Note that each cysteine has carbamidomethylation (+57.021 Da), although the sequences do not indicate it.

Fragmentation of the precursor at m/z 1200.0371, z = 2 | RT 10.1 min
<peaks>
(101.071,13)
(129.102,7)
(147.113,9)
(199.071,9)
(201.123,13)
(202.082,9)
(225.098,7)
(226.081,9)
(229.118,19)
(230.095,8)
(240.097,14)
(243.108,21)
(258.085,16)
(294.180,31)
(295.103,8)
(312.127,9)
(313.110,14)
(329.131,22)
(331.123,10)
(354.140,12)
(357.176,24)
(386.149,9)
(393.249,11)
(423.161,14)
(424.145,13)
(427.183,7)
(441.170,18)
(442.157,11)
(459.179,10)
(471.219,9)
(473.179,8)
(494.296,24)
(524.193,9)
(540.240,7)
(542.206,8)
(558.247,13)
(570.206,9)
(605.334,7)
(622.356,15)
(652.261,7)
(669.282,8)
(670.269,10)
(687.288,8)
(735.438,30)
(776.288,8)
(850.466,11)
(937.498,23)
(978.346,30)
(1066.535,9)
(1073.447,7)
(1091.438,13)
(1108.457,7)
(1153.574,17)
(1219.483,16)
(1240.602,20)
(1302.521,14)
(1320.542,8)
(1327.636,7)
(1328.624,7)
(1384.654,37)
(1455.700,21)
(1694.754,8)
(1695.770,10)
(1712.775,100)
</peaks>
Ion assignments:
mz,ion
147.113,y1+
294.180,y2+
393.249,y3+
494.296,y4+
622.356,y5+
735.438,y6+
850.466,y7+
937.498,y8+
1066.535,y9+
1153.574,y10+
1240.602,y11+
1327.636,y12+
1384.654,y13+
1455.700,y14+
1712.775,y16+
229.118,b2+
357.176,b3+
471.219,b4+
558.247,b5+
687.288,b6+
129.102,y1-H2O+
605.334,y5-NH3+
1694.754,y16-H2O+
540.240,b5-H2O+
669.282,b6-H2O+
670.269,b6-NH3+
201.123,a2+
202.082,int. NS
243.108,int. QN
331.123,int. NSE
386.149,int. PCAG
459.179,int. EQNS
473.179,int. PCAGS
101.071,imm. Q
1695.770,y16-H2O+ iso1
Proposed sequence: VEQNSEPCAGSSSESDLQTVFK
Match probability: 99%
Mods: only the fixed ones; Calculated mass: 2398.0594 Da; Error: +0.1 ppm; Matched intensity: 64%; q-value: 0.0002

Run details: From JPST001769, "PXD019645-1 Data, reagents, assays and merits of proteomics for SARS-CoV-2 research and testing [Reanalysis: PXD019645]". The protease here was trypsin. Instrument = Orbitrap Fusion Lumos.